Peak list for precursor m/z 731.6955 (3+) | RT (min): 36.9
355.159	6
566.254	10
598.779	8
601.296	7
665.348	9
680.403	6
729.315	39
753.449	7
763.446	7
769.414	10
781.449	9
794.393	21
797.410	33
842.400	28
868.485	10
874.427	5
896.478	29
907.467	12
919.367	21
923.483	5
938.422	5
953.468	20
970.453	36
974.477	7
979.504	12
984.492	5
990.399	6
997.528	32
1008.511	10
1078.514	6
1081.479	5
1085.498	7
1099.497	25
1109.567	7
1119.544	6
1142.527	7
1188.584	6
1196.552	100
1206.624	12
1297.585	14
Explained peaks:
  566.254 y4
  729.315 y5
  842.400 y6
  970.453 y7
  1099.497 y8
  1196.552 y9
  598.779 y9²⁺
  601.296 b5
  797.410 b7
  896.478 b8
  997.528 b9
  1081.479 y8-H2O
  769.414 a7
  868.485 a8
  355.159 internal PEQ
Proposed peptides:
* TDVREPVVTPEQLYEFDR (confidence 0.99)
PTMs: none | Elemental formula: C97H149N25O33 | Matched intensity: 62% | Bonds covered: 9 of 17 | Residues the ladder does not order: T1-E5, P6-V7, E15-R18

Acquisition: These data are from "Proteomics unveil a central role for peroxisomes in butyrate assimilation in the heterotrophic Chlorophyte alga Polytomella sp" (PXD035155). Taxonomy: Polytomella sp. SAG 198.80. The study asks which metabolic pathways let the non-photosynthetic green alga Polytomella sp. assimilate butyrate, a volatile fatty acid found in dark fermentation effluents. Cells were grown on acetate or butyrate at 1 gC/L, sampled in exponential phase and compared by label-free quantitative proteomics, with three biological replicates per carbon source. Recorded for this sample: strain: SAG 198.80; material: cells; medium: HBP medium with butyrate (1 gC/L); time: exponential growth phase. Peptides were produced with trypsin as the protease. Mass spectrometer used: Q Exactive HF.